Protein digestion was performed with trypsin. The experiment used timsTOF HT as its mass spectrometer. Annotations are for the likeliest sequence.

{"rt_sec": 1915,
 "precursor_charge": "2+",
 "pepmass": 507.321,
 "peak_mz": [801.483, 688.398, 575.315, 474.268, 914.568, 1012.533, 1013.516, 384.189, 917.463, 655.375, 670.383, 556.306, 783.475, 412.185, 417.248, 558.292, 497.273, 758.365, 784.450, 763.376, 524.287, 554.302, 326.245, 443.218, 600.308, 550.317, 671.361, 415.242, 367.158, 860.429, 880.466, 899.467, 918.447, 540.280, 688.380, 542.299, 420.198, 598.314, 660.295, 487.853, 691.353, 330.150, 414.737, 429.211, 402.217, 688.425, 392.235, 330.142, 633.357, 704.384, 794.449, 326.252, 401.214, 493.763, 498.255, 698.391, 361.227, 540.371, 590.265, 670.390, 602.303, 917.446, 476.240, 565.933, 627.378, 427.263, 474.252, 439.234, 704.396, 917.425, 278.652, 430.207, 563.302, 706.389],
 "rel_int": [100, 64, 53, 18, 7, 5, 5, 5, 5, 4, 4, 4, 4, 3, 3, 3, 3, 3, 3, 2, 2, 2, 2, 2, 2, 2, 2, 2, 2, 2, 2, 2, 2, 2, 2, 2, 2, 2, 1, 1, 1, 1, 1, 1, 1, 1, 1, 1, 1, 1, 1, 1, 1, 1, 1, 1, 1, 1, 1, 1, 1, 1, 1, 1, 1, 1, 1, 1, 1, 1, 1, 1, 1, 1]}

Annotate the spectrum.
y4 (417.25); y5 (474.27); y6 (575.32); y7 (688.40); y8 (801.48); y9 (914.57); b3 (326.25); b5 (540.37); y6-17 (558.29); y7-18 (670.39); y8-18 (783.48); y8-17 (784.45); y8-18^2 (392.24); TGNG internal (330.14)

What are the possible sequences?
- VIIITGNGVK - 0.99